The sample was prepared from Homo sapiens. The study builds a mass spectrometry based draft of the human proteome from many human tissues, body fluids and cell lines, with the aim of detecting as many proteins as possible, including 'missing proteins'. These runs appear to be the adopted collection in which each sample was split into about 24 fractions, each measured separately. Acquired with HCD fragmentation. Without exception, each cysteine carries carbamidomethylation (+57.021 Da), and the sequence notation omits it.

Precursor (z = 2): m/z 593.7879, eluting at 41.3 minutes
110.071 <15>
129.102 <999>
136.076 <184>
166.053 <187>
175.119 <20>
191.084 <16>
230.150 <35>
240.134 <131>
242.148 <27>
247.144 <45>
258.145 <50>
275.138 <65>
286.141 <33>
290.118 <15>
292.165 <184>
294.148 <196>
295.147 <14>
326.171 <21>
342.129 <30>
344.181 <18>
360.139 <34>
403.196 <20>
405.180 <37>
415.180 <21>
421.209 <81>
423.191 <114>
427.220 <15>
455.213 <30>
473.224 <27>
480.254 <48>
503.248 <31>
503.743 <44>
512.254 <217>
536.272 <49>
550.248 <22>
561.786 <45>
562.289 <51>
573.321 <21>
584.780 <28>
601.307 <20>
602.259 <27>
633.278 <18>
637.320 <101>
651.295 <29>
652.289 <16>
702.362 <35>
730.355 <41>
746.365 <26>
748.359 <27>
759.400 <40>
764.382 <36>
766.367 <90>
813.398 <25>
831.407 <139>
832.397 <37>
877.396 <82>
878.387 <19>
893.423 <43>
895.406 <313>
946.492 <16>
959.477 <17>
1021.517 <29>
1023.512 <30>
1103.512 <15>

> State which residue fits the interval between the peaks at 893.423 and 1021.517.
It works out to 128.094, which fits lysine (K) (residue mass 128.095).

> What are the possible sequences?
YKEETIEKM[+15.9949]
Estimated probability: 0.99

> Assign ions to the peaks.
- Y immonium, 136.076
- y1+, 166.053
- y2-CH4SO+, 230.150
- internal-KE-H2O, 240.134
- internal-KE, 258.145
- b2-NH3+, 275.138
- b2+, 292.165
- y2+, 294.148
- internal-ETI-H2O, 326.171
- internal-EET-H2O, 342.129
- internal-ETI, 344.181
- internal-EET, 360.139
- b3-H2O+, 403.196
- y3-H2O+, 405.180
- b3+, 421.209
- y3+, 423.191
- internal-EETI, 473.224
- y8-CH4SO++, 480.254
- y8-H2O++, 503.248
- y8-NH3++, 503.743
- y8++, 512.254
- y4+, 536.272
- b4+, 550.248
- prec-CH4SO++, 561.786
- prec-CH4SO++ isotope, 562.289
- y5-CH4SO+, 573.321
- prec-H2O++, 584.780
- b5-H2O+, 633.278
- y5+, 637.320
- b5+, 651.295
- y6-CH4SO+, 702.362
- b6-H2O+, 746.365
- y6-H2O+, 748.359
- b6+, 764.382
- y6+, 766.367
- y7-CH4SO+, 831.407
- y7-H2O+, 877.396
- y7-NH3+, 878.387
- b7+, 893.423
- y7+, 895.406
- b8+, 1021.517
- y8+, 1023.512